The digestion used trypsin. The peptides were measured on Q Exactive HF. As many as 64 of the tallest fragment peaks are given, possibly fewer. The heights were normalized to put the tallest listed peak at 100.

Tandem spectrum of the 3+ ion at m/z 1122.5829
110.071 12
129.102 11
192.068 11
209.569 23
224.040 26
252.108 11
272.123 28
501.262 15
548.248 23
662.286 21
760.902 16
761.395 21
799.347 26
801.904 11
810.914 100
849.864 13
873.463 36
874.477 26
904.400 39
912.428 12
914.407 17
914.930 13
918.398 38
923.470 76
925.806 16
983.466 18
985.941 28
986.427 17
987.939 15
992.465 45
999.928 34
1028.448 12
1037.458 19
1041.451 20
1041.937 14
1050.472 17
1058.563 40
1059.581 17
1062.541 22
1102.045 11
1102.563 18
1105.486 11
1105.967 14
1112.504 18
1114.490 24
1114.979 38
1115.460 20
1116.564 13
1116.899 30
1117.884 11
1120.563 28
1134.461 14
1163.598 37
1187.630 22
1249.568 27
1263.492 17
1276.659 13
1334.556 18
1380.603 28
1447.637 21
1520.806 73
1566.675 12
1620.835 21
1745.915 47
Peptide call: YTVLDREDKPTSSKPGAPFITSTLQQAASTR, 0.90
Calculated monoisotopic mass: 3364.7263 Da | Mass error: +0.2 ppm | Explained intensity: 43% | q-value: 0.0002 | Neutral mass: 3364.727 Da | Order taken from the database: Y1-D8, P10-K14, P15-A17, P18-I20, S22-T23, Q25-R31
Ions assigned:
  810.914 b14(2+)
  923.470 b17(2+)
  1520.806 y14
  1745.915 y17
  992.465 b8
  1163.598 y11
  873.463 y17(2+)
  1116.899 prec-17(3+)
  1120.563 b9
  874.477 y8
  1187.630 y23(2+)
  1062.541 y10
  1620.835 b14
  761.395 y7
  1102.563 b9-18
  760.902 y14(2+)
  501.262 int(PTSSK)
  1116.564 prec-18(3+)
  801.904 b14-18(2+)